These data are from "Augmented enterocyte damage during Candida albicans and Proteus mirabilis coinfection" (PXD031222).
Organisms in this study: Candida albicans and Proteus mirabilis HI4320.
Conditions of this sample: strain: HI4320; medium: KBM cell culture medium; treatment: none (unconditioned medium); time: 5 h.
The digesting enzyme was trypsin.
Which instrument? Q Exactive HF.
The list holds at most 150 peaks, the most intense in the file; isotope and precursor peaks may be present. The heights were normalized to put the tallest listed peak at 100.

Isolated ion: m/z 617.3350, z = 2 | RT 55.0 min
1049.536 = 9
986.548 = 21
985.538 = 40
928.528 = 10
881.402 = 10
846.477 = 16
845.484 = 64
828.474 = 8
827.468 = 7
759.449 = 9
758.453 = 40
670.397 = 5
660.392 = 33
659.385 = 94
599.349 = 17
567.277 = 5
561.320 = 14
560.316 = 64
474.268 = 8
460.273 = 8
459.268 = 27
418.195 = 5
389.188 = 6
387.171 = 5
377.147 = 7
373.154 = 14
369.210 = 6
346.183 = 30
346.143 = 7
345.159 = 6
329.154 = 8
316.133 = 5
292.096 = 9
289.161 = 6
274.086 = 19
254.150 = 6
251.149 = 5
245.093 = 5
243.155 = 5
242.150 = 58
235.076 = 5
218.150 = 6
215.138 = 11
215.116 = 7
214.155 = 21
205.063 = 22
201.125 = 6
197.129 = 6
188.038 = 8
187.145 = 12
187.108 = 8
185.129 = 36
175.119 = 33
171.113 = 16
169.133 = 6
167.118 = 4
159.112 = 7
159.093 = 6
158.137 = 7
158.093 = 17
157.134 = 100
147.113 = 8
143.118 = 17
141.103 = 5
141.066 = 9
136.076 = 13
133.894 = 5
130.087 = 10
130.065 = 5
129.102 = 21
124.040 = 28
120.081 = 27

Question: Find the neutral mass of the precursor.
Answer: First m/z − 1.00728, then × 2: 1232.655 Da.

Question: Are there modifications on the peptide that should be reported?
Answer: Yes. Modification(s): oxidation on M4.

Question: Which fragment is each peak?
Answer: y1 +R at 175.12; y3 +GG at 289.16; y4 +G at 346.18; y5 +L at 459.27; y6 +T at 560.32; y7 +V at 659.39; y8 +V at 758.45; y9 +S at 845.48; y11 +GM(+15.99) at 1049.54; b2 +AL at 185.13; b3 +G at 242.15; b4 +M(+15.99) at 389.19; y1-NH3 at 158.09; y2-NH3 at 215.12; y4-NH3 at 329.15; y9-H2O at 827.47; y11-CH4SO at 985.54; b2-H2O at 167.12; a2 at 157.13; a3 at 214.16; int LG-CO at 143.12; int SV-CO at 159.11; int LG at 171.11; int SV at 187.11; int TL-CO at 187.15; int TL-H2O at 197.13; int VT at 201.13; int GM(+15.99) at 205.06; int TL at 215.14; int M(+15.99)S at 235.08; int GM(+15.99)S-H2O at 274.09; int GM(+15.99)S at 292.10; a2 isotope at 158.14; b3 isotope at 243.16; y5 isotope at 460.27; y6 isotope at 561.32; y7 isotope at 660.39; y8 isotope at 759.45; y9-H2O isotope at 828.47; y11-CH4SO isotope at 986.55

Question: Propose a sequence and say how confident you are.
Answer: {"ALGM(+15.99)SVVTLGGGR": 0.99}

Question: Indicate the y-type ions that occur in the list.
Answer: y1, y3, y4, y5, y6, y7, y8, y9 and y11.